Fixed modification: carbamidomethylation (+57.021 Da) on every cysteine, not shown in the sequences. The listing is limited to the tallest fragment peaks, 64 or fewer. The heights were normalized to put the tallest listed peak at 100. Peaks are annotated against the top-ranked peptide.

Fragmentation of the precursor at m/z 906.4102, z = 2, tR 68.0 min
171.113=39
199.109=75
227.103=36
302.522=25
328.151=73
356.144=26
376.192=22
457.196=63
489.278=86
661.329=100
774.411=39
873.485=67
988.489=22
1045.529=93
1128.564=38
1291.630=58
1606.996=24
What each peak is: 376.192 (y3), 489.278 (y4), 661.329 (y6), 774.411 (y7), 873.485 (y8), 1045.529 (y10), 199.109 (b2), 328.151 (b3), 457.196 (b4), 1128.564 (y11-CH4SO), 1291.630 (y12-CH4SO), 171.113 (a2), 227.103 (int. PE), 356.144 (int. PEE)
Call: TPEEYM(+15.99)GDVIGDLNSR
ID confidence: 99%
PTMs: oxidation on M6
Elemental formula: C75H118N20O30S
Calculated monoisotopic mass: 1810.8043 Da
Error: +0.8 ppm
Share of listed intensity explained: 92%
Bonds covered: 9 of 15
Neutral mass: 1810.806 Da

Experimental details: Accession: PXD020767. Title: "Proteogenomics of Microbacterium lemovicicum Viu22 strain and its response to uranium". Sample: Microbacterium sp. LEw-1055. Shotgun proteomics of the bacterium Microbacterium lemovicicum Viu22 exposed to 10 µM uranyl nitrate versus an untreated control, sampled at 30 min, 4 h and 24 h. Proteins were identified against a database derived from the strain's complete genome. The sample: strain: Viu22. Cleaved with trypsin. Mass spectrometer: Q Exactive HF.